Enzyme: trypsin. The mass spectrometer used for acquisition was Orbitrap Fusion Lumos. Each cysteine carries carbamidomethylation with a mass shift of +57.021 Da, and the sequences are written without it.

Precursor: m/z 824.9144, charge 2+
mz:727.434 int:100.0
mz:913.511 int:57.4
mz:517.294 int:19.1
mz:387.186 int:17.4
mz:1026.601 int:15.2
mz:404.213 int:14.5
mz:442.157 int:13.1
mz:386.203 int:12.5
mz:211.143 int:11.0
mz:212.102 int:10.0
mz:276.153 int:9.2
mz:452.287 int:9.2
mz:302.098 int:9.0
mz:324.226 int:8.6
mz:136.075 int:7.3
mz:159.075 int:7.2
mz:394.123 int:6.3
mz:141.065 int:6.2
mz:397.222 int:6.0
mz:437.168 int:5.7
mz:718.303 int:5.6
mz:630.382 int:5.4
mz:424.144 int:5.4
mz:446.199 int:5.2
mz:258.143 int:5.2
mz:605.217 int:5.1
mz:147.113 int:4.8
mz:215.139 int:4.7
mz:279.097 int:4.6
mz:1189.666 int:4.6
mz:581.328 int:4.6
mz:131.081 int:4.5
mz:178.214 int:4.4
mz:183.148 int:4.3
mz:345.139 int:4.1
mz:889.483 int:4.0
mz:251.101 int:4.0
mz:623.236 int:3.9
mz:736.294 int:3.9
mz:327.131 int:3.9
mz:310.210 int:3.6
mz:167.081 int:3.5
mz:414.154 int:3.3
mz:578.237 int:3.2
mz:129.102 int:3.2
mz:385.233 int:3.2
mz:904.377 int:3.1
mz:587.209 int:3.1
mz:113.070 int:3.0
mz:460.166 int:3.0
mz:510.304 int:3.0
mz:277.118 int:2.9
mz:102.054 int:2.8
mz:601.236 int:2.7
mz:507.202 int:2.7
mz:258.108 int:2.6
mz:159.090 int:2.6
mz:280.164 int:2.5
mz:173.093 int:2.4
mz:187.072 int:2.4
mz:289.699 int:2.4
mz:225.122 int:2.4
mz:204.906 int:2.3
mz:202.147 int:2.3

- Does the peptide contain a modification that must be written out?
  None to report.

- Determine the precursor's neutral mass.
  1647.814 Da, which is the difference m/z − 1.00728 multiplied by 2.

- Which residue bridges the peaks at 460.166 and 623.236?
  Difference 163.070, in line with tyrosine (Y) (residue mass 163.063).

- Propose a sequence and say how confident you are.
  {"GTADDYLWPLIQEK": "confident"}

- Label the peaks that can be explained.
  147.113 y1
276.153 y2
404.213 y3
517.294 y4
630.382 y5
727.434 y6
913.511 y7
1026.601 y8
1189.666 y9
159.075 b2
345.139 b4
460.166 b5
623.236 b6
129.102 y1-H2O
258.143 y2-H2O
386.203 y3-H2O
387.186 y3-NH3
141.065 b2-H2O
212.102 b3-H2O
327.131 b4-H2O
442.157 b5-H2O
605.217 b6-H2O
718.303 b7-H2O
904.377 b8-H2O
131.081 a2
173.093 internal TA
183.148 internal PL-CO
187.072 internal AD
211.143 internal PL
251.101 internal DY-CO
258.108 internal QE
279.097 internal DY
302.098 internal ADD
324.226 internal PLI
394.123 internal DDY
397.222 internal LWP
452.287 internal PLIQ
510.304 internal LWPL
581.328 internal PLIQE
102.054 immonium E
136.075 immonium Y
159.090 immonium W